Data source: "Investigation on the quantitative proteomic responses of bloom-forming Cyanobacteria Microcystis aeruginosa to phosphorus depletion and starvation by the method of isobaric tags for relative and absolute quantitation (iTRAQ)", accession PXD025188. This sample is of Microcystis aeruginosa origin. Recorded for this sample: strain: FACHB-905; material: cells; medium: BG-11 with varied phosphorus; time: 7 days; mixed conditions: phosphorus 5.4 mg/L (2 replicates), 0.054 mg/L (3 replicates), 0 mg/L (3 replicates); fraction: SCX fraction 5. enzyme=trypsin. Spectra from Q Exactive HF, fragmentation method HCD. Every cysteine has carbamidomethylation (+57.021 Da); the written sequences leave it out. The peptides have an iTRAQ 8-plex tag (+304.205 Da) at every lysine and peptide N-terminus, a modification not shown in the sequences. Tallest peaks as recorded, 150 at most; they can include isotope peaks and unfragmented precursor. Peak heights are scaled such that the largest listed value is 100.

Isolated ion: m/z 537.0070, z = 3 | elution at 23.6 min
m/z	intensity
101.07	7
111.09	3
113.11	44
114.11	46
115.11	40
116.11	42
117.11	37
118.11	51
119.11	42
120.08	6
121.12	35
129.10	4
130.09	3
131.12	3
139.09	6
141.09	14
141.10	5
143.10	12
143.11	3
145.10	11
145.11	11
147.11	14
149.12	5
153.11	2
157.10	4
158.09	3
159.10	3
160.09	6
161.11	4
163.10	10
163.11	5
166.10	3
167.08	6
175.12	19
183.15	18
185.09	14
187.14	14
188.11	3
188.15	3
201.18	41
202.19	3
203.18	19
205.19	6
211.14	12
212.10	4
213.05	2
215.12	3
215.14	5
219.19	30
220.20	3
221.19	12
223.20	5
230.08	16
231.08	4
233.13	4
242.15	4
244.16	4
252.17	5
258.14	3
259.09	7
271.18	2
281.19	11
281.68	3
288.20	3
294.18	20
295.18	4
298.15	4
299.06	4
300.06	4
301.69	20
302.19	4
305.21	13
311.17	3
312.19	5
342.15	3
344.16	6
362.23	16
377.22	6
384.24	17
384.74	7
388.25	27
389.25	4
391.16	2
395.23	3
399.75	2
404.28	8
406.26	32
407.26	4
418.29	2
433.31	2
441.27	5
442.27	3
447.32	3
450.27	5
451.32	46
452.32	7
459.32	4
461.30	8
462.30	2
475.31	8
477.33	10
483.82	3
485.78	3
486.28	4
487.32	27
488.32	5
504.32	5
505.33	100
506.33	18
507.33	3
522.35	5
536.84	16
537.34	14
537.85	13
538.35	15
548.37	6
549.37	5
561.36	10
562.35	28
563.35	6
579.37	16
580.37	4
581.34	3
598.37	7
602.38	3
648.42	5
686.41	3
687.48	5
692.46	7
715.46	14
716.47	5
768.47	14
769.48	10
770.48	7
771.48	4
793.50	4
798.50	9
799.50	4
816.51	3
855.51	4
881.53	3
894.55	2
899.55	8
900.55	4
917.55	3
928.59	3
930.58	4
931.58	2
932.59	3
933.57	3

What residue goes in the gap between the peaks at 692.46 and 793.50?
The difference is 101.04, which corresponds to threonine (T), residue mass 101.05.

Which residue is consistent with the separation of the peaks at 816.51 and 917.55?
The two peaks differ by 101.04; this matches threonine (T), residue mass 101.05.

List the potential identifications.
- TVPLTTLQK - 99%

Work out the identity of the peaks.
451.32: y1; 579.37: y2; 692.46: y3; 793.50: y4; 894.55: y5; 504.32: y6++; 406.26: b1; 505.33: b2; 602.38: b3; 715.46: b4; 816.51: b5; 917.55: b6; 561.36: y2-H2O; 562.35: y2-NH3; 388.25: y4-H2O++; 487.32: b2-H2O; 798.50: b5-H2O; 899.55: b6-H2O; 477.33: a2; 294.18: internal-PLT-H2O; 312.19: internal-PLT; 101.07: Imm-Q; 305.21: cleaved tag; 113.11: tag reporter; 114.11: tag reporter; 115.11: tag reporter; 116.11: tag reporter; 117.11: tag reporter; 118.11: tag reporter; 119.11: tag reporter; 121.12: tag reporter; 295.18: internal-PLT-H2O iso1; 407.26: b1 iso1; 452.32: y1 iso1; 488.32: b2-H2O iso1; 506.33: b2 iso1; 507.33: b2 iso2; 563.35: y2-NH3 iso1; 580.37: y2 iso1; 716.47: b4 iso1; 799.50: b5-H2O iso1; 900.55: b6-H2O iso1

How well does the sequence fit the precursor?
The error is -5.0 ppm relative to the theoretical m/z of 537.0097.